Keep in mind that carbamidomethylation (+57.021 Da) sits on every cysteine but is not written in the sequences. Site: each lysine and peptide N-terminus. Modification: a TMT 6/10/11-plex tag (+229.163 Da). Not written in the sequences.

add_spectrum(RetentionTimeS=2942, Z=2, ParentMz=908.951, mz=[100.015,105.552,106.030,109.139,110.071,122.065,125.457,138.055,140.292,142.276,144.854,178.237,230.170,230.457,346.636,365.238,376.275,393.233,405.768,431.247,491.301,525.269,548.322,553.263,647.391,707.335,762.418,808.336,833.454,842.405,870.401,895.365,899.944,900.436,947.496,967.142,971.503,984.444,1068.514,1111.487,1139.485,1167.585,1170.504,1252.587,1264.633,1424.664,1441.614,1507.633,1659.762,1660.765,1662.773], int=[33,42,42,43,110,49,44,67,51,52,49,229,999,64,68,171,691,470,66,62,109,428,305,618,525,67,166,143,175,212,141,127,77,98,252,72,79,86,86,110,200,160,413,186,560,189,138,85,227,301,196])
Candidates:
1. YCPGYNADVGDK	confident, 99%
Monoisotopic mass: 1815.8867 Da | Matched intensity: 71% | Bond coverage: 11 of 11 | Protein match: NADH dehydrogenase [ubiquinone] 1 alpha subcomplex subunit 10, mitochondrial (NDUFA10, A0ABI7X5N5) | Neutral mass: 1815.887 Da
Labelled peaks: 376.275: y_1 | 491.301: y_2 | 548.322: y_3 | 647.391: y_4 | 762.418: y_5 | 833.454: y_6 | 947.496: y_7 | 1167.585: y_9 | 1264.633: y_10 | 1424.664: y_11 | 393.233: b_1 | 553.263: b_2 | 707.335: b_4 | 870.401: b_5 | 984.444: b_6 | 1170.504: b_8 | 1441.614: b_11 | 365.238: a_1 | 525.269: a_2 | 842.405: a_5 | 899.944: parent-H2O^2 | 900.436: parent-NH3^2 | 230.170: intact tag
Likely also present: SCESDSPFPVHPGTAECCTK [z=3] - 808.336: b_5 | 895.365: b_6 | 1139.485: b_8 | 1252.587: y_9

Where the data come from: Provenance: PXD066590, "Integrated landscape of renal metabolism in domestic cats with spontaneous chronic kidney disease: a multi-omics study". Sample organism: Felis catus. Recorded for this sample: material: kidney medulla. Digest: trypsin. Run on Orbitrap Fusion Lumos.